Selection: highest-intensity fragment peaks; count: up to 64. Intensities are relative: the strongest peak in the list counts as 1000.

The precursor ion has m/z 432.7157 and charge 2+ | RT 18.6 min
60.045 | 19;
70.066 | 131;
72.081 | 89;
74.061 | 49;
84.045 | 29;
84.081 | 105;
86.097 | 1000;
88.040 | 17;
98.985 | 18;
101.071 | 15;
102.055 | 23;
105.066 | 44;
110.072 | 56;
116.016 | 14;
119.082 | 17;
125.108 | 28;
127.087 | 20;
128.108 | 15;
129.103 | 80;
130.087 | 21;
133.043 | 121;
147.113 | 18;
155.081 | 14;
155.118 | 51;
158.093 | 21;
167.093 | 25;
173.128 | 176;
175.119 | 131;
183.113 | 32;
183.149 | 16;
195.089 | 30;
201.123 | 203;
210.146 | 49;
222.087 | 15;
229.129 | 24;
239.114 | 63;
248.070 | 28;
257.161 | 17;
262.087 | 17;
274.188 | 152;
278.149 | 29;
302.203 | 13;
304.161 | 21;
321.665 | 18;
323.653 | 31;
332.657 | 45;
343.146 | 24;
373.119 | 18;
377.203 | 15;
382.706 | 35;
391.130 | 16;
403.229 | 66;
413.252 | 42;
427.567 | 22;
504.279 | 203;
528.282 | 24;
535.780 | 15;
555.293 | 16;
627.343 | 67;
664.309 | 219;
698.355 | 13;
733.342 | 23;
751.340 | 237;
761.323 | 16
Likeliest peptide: LSC(+57.02)TEVR
Estimated confidence: 0.50
Close rivals: ISC(+57.02)TEVR (0.50)
The I/L forms fit the peaks equally well.
Matched peaks (best match): 60.05 [Imm-S]; 72.08 [Imm-V]; 74.06 [Imm-T]; 84.05 [Imm-E-18]; 86.10 [Imm-L/I]; 102.06 [Imm-E]; 133.04 [Imm-C(cam)]; 158.09 [y1-17]; 173.13 [a2]; 175.12 [y1]; 183.11 [b2-18]; 201.12 [b2]; 248.07 [int. SC(+57.02)]; 257.16 [y2-17]; 262.09 [int. C(+57.02)T]; 274.19 [y2]; 323.65 [y5-18^2]; 332.66 [y5^2]; 343.15 [b3-18]; 373.12 [int. C(+57.02)TE-18]; 391.13 [int. C(+57.02)TE]; 403.23 [y3]; 504.28 [y4]; 664.31 [y5]; 751.34 [y6]

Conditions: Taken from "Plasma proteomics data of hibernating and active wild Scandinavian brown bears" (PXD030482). The analysed material came from Ursus arctos arctos. Recorded for this sample: material: blood plasma (EDTA); extract: 50K MWCO filter permeate. enzyme=trypsin. The fragmentation method was HCD, and the measurements were made on Q Exactive HF.